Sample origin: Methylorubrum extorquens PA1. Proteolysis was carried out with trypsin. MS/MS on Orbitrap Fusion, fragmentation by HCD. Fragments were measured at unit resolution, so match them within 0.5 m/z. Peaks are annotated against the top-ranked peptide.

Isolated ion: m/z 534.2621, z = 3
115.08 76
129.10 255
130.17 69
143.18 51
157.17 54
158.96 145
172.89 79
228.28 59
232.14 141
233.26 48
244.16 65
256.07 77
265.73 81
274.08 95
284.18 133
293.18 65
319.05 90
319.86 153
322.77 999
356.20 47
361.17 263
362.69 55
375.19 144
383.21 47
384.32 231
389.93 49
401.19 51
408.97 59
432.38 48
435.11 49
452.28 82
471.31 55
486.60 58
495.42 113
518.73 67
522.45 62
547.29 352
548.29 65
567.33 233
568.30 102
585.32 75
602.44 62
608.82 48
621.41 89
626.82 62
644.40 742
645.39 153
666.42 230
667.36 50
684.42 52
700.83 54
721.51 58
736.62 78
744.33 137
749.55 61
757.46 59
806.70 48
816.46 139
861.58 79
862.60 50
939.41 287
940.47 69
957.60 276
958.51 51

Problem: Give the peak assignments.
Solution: y2 +GR at 232.14, y3 +E at 361.17, y4 +W at 547.29, y5 +P at 644.40, y5++ at 322.77, y7 +GD at 816.46, y7++ at 408.97, y12++ at 700.83, y13++ +A at 736.62, b5 at 585.32, b6 +V at 684.42, b9 +TGD at 957.60, y1-H2O at 157.17, b4-H2O at 452.28, b5-H2O at 567.33, b6-H2O at 666.42, b7-H2O++ at 384.32, b9-H2O at 939.41, immonium W at 158.96, y4 isotope at 548.29, b5-H2O isotope at 568.30, y5 isotope at 645.39, b9-H2O isotope at 940.47, b9 isotope at 958.51

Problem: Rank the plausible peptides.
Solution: EALRDVTGDPWEGR
Estimated probability: 99%

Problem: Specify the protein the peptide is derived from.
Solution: Cytochrome o ubiquinol oxidase subunit I (cyoB, A0A1S1PAY9), residues 534 to 547.

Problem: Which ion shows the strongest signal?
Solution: The peak at m/z 322.77 belongs to y5++, i.e. the last 5 residues (PWEGR), charge 2+.

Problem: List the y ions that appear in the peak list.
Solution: y2, y3, y4, y5, y7, y12 and y13.

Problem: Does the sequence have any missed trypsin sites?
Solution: Uncut after R4; total 1.